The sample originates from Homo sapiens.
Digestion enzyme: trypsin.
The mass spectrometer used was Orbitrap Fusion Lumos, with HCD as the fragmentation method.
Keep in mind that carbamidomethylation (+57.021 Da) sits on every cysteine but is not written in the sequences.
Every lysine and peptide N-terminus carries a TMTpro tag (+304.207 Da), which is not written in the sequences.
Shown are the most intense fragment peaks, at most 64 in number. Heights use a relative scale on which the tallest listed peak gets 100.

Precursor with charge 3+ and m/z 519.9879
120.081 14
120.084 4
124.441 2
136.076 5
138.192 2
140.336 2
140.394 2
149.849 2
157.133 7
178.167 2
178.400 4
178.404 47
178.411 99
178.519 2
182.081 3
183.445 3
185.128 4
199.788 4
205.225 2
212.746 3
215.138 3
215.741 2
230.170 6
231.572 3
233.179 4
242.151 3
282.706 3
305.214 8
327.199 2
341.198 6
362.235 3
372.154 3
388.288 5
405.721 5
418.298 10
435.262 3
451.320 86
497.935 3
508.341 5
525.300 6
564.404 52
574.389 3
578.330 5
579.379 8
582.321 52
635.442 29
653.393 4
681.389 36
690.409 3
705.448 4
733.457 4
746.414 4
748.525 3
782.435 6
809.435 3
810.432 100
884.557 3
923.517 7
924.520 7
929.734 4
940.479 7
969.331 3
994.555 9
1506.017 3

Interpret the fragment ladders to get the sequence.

The precursor ion (m/z 519.9879, charge 3+) has a neutral mass of 1556.942 Da.

The y series is read from the C-terminus and starts from water plus a proton (19.018):
y1 451.320: +432.302 = K(+304.21)
y2 564.404: +113.084 = L/I
y3 635.442: +71.038 = A
y4 748.525: +113.083 = L/I
Last y ion to MH+: 809.42 = an open gap

In the b series, reading runs from the N-terminus and begins at a proton (1.007):
b1 362.235: +361.228 = G with the terminal +304.21
b2 525.300: +163.065 = Y
b3 582.321: +57.021 = G
b4 681.389: +99.068 = V
b5 810.432: +129.043 = E
b6 923.517: +113.085 = L/I
b7 994.555: +71.038 = A
Difference between MH+ less water and the last b ion: 545.38 = a gap consistent with K(+304.21) + L/I

Calculated mass 1556.942 Da; matched peptide GYGVELAIK. The mass differences alone cannot distinguish L from I.

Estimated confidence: 0.99
Peaks accounted for:
mz,ion
451.32,y1
564.40,y2
282.71,y2++
635.44,y3
748.53,y4
362.24,b1
525.30,b2
582.32,b3
681.39,b4
810.43,b5
923.52,b6
994.56,b7
653.39,a4
782.44,a5
157.13,internal LA-CO
185.13,internal LA
136.08,imm(Y)
305.21,whole tag
924.52,b6 isotope